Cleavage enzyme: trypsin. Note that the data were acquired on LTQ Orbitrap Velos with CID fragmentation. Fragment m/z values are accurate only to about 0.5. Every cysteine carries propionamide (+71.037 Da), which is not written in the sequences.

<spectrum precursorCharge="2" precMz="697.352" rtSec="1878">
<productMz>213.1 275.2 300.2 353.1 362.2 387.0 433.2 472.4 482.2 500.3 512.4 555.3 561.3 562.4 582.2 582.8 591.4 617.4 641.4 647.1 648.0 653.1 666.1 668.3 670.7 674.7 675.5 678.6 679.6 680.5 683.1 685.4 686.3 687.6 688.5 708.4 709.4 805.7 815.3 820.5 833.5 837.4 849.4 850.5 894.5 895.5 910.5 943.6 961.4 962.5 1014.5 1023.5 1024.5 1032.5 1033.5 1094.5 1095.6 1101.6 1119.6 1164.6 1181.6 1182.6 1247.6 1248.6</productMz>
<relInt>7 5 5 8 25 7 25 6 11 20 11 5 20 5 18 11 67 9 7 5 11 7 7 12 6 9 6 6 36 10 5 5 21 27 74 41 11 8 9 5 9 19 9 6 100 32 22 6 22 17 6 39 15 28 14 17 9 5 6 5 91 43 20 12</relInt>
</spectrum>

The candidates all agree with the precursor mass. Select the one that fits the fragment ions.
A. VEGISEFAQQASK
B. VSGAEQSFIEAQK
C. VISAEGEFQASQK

Option C. b and y ions matched: 7 for A, 4 for B and 22 for C.

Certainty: 0.99
Ions assigned: 213.1 (b2), 275.2 (y2), 300.2 (b3), 353.1 (b4-H2O), 362.2 (y3), 433.2 (y4), 472.4 (a5), 482.2 (b5-H2O), 500.3 (b5), 512.4 (y9^2), 561.3 (y5), 562.4 (y5+i), 591.4 (y11^2), 648.0 (y12^2), 668.3 (b7-H2O), 686.3 (b7), 688.5 (precursor-H2O^2), 708.4 (y6), 709.4 (y6+i), 815.3 (b8-H2O), 820.5 (y7-NH3), 833.5 (b8), 837.4 (y7), 894.5 (y8), 895.5 (y8+i), 943.6 (b9-H2O), 961.4 (b9), 962.5 (b9+i), 1014.5 (b10-H2O), 1023.5 (y9), 1024.5 (y9+i), 1032.5 (b10), 1033.5 (b10+i), 1094.5 (y10), 1095.6 (y10+i), 1101.6 (b11-H2O), 1119.6 (b11), 1164.6 (y11-NH3), 1181.6 (y11), 1182.6 (y11+i), 1247.6 (b12), 1248.6 (b12+i)